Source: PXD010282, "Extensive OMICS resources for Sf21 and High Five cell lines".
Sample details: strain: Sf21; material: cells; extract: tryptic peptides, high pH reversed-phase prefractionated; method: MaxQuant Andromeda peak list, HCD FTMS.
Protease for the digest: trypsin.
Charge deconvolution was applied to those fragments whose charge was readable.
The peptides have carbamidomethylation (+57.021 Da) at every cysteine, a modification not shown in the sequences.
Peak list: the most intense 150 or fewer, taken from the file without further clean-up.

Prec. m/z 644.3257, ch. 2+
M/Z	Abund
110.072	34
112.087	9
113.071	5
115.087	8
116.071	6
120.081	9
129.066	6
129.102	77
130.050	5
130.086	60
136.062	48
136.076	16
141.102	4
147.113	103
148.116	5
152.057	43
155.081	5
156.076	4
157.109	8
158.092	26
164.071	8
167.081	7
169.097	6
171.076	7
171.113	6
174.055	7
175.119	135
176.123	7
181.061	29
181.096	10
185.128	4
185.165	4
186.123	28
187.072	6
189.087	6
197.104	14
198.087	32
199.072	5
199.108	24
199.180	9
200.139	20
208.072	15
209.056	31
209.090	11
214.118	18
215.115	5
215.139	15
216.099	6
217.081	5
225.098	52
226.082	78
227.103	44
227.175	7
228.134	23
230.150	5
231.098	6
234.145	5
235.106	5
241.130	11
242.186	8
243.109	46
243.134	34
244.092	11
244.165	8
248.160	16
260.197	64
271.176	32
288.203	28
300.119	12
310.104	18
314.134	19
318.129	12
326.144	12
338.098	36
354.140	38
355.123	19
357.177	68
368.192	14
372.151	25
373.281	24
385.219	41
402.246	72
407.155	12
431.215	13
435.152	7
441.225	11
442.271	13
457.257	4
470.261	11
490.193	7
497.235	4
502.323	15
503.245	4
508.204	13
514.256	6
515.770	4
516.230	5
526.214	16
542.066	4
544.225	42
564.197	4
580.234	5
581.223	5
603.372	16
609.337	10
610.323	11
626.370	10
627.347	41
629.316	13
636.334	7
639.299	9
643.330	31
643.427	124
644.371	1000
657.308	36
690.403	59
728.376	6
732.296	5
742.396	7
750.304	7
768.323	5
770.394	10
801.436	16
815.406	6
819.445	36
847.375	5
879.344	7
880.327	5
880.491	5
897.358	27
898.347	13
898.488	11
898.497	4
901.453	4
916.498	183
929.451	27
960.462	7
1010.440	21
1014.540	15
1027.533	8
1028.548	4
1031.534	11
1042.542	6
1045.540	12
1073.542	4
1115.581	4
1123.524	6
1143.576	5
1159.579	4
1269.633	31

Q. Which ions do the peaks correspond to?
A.
129.102: y1-H2O
130.086: y1-NH3
147.113: y1
148.116: y1 isotope
215.115: a2
225.098: b2-H2O
226.082: b2-NH3
242.186: y2-H2O
243.109: b2
260.197: y2
300.119: internal-EST-H2O
314.134: internal-PES
318.129: internal-EST
354.140: b3-H2O
355.123: b3-NH3
372.151: b3
373.281: y3
431.215: internal-STEI
502.323: y4
544.225: internal-PESTE
580.234: b5-H2O
581.223: b5-NH3
603.372: y5
657.308: internal-PESTEI
690.403: y6
768.323: b7-H2O
801.436: y7-H2O
819.445: y7
897.358: b8-H2O
898.347: b8-NH3
898.488: y8-H2O
916.498: y8
1010.440: b9-H2O
1027.533: y9-H2O
1045.540: y9
1123.524: b10-H2O
1159.579: y10

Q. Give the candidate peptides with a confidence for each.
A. QNEPESTEILK
Confidence in the match: 99%

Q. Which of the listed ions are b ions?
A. b2 and b3.